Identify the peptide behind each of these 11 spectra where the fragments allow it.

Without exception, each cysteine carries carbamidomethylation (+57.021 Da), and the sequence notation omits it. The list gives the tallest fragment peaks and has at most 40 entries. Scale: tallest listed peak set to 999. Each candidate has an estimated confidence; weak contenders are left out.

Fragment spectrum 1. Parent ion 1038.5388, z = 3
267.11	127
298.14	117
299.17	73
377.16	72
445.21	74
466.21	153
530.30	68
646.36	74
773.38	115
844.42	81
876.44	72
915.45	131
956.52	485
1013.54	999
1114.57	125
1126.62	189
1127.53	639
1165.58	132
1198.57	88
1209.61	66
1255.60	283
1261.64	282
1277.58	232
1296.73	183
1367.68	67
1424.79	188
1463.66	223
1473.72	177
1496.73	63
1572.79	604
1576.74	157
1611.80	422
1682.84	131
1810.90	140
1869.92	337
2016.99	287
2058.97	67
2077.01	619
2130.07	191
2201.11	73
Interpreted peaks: 299.17 [int(LGQ)]; 646.36 [y6]; 956.52 [y9]; 1013.54 [y10]; 1126.62 [y11]; 1277.58 [b12]; 1296.73 [y13]; 1424.79 [y15]; 1463.66 [b13]; 1576.74 [b14]
Candidate: QYALGQNTSQADWLIGAGLLGPNVTGEALR
Confidence in the match: 90%

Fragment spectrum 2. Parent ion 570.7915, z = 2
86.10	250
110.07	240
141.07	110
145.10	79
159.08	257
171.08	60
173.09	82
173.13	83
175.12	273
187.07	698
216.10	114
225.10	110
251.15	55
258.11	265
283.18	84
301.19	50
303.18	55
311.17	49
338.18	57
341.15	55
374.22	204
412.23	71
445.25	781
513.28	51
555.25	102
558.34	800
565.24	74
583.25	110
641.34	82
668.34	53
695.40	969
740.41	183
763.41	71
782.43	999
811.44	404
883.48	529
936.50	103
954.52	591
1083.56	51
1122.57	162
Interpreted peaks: 86.10 [Imm-L/I]; 110.07 [Imm-H]; 145.10 [int(AT-CO)]; 159.08 [a2]; 173.09 [int(AT)]; 175.12 [y1]; 187.07 [b2]; 225.10 [int(SH)]; 251.15 [int(HL)]; 258.11 [b3]; 303.18 [y2]; 338.18 [int(SHL)]; 341.15 [b4-H2O]; 374.22 [y3]; 445.25 [y4]; 555.25 [a6]; 558.34 [y5]; 565.24 [b6-H2O]; 583.25 [b6]; 695.40 [y6]; 782.43 [y7]; 883.48 [y8]; 936.50 [y9-H2O]; 954.52 [y9]; 1083.56 [y10]
Candidate: GEATSHLAAQR
Confidence in the match: 99%

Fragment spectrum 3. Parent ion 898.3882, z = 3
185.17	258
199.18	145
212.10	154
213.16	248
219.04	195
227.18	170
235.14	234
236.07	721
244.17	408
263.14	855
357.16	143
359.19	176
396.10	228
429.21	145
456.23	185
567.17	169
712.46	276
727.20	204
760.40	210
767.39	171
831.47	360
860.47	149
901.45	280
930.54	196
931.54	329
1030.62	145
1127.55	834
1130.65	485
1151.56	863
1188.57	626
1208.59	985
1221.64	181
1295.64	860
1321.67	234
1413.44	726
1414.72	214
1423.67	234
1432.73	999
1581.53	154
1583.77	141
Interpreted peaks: 199.18 [a2]; 227.18 [b2]; 236.07 [y2]; 396.10 [y3]; 567.17 [y6]; 727.20 [y7]; 1413.44 [y16]; 1581.53 [y18]
Candidate: LLSTVAVGGTAAAPAPSGGGGGGCCGGGCCG
Confidence in the match: 60%
Other candidates: other (prob. 40%)

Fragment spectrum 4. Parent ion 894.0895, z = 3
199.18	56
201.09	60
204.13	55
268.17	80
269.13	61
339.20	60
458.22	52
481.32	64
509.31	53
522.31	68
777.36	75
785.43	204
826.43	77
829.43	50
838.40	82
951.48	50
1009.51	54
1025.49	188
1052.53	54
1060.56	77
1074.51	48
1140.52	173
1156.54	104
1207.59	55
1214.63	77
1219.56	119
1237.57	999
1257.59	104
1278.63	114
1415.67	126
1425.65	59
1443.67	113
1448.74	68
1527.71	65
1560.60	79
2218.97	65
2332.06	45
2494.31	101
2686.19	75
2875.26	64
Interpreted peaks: 269.13 [int(PNG)]; 458.22 [b3]; 522.31 [y4]; 826.43 [b7]; 1025.49 [y9]; 1156.54 [b10]; 1219.56 [y11-NH3]; 1257.59 [b11]; 1415.67 [a12]; 1425.65 [b12-H2O]; 1443.67 [b12]
Candidate: WRDPGTLSQDTWPNGTTEDSLFR with an M+1 precursor
Confidence in the match: 90%

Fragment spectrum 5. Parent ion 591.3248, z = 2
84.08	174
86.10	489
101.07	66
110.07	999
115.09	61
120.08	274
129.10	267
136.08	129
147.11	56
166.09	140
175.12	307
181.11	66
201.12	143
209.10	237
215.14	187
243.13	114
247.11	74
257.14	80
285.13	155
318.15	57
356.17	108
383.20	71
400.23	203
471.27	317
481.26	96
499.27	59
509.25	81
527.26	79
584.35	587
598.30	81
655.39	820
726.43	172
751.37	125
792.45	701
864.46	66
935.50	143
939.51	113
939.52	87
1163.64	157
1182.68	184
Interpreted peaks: 86.10 [Imm-L/I]; 110.07 [Imm-H]; 120.08 [Imm-F]; 175.12 [y1]; 181.11 [int(HA-CO)]; 209.10 [int(HA)]; 215.14 [a2]; 243.13 [b2]; 257.14 [int(FH-CO)]; 285.13 [int(FH)]; 356.17 [int(FHA)]; 383.20 [y4-NH3]; 400.23 [y4]; 471.27 [y5]; 499.27 [a4]; 509.25 [b4-H2O]; 527.26 [b4]; 584.35 [y6]; 598.30 [b5]; 655.39 [y7]; 792.45 [y8]; 939.52 [y9]
Candidate: ELFHAIAPAGR
Confidence in the match: 99%

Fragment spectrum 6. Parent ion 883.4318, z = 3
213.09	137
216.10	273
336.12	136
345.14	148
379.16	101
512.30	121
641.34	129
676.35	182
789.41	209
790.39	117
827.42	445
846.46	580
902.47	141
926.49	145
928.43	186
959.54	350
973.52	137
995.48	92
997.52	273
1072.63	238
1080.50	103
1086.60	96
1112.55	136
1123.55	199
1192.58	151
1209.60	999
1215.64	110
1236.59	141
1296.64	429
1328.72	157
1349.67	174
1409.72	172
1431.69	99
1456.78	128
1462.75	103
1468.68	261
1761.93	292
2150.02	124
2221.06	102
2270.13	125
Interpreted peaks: 216.10 [b2]; 379.16 [b3]; 902.47 [y7]; 973.52 [y8]; 997.52 [y17²⁺]; 1086.60 [y9]; 1215.64 [y10]; 1328.72 [y11]; 1456.78 [y12]; 1761.93 [y15]; 2270.13 [y19]
Candidate: TNYFETMPAHQLELALWLEADR
Confidence in the match: 90%

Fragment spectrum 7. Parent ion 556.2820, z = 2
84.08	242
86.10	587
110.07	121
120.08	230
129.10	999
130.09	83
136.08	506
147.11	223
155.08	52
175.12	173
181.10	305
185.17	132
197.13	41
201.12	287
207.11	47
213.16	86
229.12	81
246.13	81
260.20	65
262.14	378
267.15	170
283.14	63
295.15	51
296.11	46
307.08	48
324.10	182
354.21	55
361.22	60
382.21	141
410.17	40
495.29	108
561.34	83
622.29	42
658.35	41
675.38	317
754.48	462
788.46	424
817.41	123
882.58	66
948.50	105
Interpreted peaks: 86.10 [Imm-L/I]; 136.08 [Imm-Y]; 175.12 [y1]; 296.11 [a2]; 324.10 [b2]; 361.22 [y3]; 561.34 [y5]; 658.35 [y6-NH3]; 675.38 [y6]; 788.46 [y7]; 948.50 [y8]
Candidate: YCINSISVR
Confidence in the match: 99%

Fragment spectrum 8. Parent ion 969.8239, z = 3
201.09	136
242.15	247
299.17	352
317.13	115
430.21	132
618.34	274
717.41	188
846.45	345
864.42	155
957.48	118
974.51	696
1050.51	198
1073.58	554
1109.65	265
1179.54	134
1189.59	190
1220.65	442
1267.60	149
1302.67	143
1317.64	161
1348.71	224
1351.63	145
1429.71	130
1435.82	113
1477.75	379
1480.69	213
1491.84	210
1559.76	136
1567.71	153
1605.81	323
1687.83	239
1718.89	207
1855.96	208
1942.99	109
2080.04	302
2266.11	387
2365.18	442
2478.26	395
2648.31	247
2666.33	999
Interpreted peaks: 242.15 [b2]; 299.17 [b3]; 317.13 [int(QGM)]; 430.21 [b4]; 618.34 [y5]; 717.41 [y6]; 846.45 [y7]; 957.48 [y8-NH3]; 974.51 [y8]; 1073.58 [y9]; 1189.59 [b11]; 1220.65 [y10]; 1302.67 [b12]; 1317.64 [b23²⁺]; 1348.71 [y11]; 1477.75 [y12]; 1559.76 [b14]; 1605.81 [y13]; 1687.83 [b15]; 1718.89 [y14]; 1855.96 [y15]; 1942.99 [y16]; 2080.04 [y17]; 2266.11 [y19]; 2365.18 [y20]; 2478.26 [y21]; 2648.31 [y23-H2O]; 2666.33 [y23]
Candidate: IQGMLVADHSHLQEQFVQEVSAWVR
Confidence in the match: 99%

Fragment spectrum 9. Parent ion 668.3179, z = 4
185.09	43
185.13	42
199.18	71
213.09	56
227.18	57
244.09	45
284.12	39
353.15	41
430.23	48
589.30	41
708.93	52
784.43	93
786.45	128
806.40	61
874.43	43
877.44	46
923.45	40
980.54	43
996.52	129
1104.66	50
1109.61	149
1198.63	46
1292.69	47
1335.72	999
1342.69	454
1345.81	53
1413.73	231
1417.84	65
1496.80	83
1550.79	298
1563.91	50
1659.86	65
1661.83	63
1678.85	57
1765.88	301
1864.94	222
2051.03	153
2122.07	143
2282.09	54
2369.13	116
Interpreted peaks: 185.13 [int(AL)]; 213.09 [b2-H2O]; 284.12 [b3-H2O]; 589.30 [y16³⁺]; 874.43 [y16-H2O²⁺]; 1342.69 [y12]; 1413.73 [y13]; 1550.79 [y14]; 1661.83 [y15-NH3]; 1678.85 [y15]; 1765.88 [y16]; 1864.94 [y17]; 2051.03 [y18]; 2122.07 [y19]; 2282.09 [y20]; 2369.13 [y21]
Candidate: ETASCAWVSQHAPGNPAALDEFRR
Confidence in the match: 90%

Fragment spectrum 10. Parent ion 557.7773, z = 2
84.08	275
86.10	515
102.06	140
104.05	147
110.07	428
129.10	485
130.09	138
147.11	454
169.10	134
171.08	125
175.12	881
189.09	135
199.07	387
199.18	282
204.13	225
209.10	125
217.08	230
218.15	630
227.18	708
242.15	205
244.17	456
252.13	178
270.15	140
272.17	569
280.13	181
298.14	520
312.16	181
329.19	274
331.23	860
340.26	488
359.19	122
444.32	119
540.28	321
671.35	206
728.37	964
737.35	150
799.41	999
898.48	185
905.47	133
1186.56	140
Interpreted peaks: 102.06 [a1]; 175.12 [y1]; 189.09 [a2]; 199.07 [b2-H2O]; 217.08 [b2]; 298.14 [b3-H2O]; 540.28 [y5-NH3]; 671.35 [y6]; 728.37 [y7]; 799.41 [y8]; 898.48 [y9]
Candidate: ESVAGNPAVDR
Confidence in the match: 99%

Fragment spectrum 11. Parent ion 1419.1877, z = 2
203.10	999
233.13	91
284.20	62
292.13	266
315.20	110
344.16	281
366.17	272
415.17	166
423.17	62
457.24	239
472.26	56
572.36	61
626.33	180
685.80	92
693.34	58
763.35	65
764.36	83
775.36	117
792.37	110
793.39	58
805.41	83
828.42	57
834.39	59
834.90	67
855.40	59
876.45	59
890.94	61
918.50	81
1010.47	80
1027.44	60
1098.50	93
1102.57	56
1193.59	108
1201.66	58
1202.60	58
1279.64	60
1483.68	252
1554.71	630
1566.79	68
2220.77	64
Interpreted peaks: 203.10 [y2]; 284.20 [int(LIG)]; 292.13 [int(GYA)]; 344.16 [b3]; 366.17 [y3]; 423.17 [int(MGYA)]; 457.24 [b4]; 775.36 [b7-NH3]; 792.37 [b7]; 1010.47 [b9]; 1483.68 [b13]; 1554.71 [b14]
Candidate: TNQIMGFAFCEALALIGIVMGYAYPS
Confidence in the match: 90%

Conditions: Sample source (organism): Streptomyces rimosus subsp. rimosus. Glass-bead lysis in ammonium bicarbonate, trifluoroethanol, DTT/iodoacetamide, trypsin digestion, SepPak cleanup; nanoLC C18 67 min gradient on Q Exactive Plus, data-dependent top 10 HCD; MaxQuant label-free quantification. The digestion used trypsin. Note that fragments of known charge are reported as if singly charged.